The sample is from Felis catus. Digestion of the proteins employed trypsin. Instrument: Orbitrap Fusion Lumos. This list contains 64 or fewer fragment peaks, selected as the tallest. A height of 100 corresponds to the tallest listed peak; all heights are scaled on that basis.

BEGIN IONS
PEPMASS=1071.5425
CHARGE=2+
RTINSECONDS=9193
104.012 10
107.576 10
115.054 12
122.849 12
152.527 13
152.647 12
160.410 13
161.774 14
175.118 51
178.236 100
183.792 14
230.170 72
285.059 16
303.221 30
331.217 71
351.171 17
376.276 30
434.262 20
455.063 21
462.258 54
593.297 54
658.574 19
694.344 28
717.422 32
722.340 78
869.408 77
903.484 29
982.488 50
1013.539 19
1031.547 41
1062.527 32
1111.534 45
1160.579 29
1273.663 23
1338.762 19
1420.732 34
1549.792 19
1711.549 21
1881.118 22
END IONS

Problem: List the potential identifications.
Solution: (tmt)-TMMEFLEQGEATLSVAR (prob. 99%)

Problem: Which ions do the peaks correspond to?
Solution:
175.118 y1
230.170 cleaved tag
303.221 a1
331.217 b1
434.262 a2
462.258 b2
593.297 b3
694.344 a4
717.422 y7
722.340 b4
869.408 b5
903.484 y9
982.488 b6
1013.539 y10-H2O
1031.547 y10
1062.527 precursor-H2O^2
1111.534 b7
1160.579 y11
1273.663 y12
1420.732 y13
1549.792 y14

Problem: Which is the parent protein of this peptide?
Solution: Fumarylacetoacetase-like C-terminal domain-containing protein (FAHD2A, A0ABI7Y0I2), residues 69 to 85.

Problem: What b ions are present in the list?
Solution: b1, b2, b3, b4, b5, b6 and b7.